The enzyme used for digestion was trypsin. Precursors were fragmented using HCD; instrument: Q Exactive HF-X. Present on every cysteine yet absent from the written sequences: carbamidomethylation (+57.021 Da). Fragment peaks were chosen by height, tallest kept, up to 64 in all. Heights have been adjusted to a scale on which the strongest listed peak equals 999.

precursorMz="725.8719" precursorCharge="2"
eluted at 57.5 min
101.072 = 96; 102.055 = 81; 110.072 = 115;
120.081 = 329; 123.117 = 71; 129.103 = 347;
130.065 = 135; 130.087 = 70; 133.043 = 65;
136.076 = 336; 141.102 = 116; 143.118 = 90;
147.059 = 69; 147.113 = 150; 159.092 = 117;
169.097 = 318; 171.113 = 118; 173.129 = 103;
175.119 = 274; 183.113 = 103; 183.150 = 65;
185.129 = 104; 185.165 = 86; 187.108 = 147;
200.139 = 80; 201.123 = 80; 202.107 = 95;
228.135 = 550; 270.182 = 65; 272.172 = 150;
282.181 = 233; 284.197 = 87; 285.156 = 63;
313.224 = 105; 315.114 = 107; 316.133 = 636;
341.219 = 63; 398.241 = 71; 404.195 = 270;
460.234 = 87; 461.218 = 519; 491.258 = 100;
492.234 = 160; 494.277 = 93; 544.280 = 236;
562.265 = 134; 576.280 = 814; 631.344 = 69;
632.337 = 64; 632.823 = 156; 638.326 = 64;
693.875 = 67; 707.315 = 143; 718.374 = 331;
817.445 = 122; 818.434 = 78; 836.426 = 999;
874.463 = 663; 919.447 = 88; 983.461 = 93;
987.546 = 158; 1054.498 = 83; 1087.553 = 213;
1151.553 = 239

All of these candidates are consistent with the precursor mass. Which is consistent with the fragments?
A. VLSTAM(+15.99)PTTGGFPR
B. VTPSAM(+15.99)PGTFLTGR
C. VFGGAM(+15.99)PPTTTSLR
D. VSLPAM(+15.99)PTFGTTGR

VSLPAM(+15.99)PTFGTTGR, labeled D. Per candidate, the matched b and y ions number 4 for A, 2 for B, 1 for C and 11 for D.

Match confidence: 99%
Fragment ions: 175.12 y1, 491.26 y5, 638.33 y6, 836.43 y8, 983.46 y9, 492.23 y9²⁺, 1054.50 y10, 1151.55 y11, 576.28 y11²⁺, 632.82 y12²⁺, 187.11 b2, 460.23 y9-CH4SO²⁺, 1087.55 y11-CH4SO, 544.28 y11-CH4SO²⁺, 169.10 b2-H2O, 282.18 b3-H2O, 693.88 prec-CH4SO²⁺, 316.13 int(PAM(+15.99)), 120.08 F immonium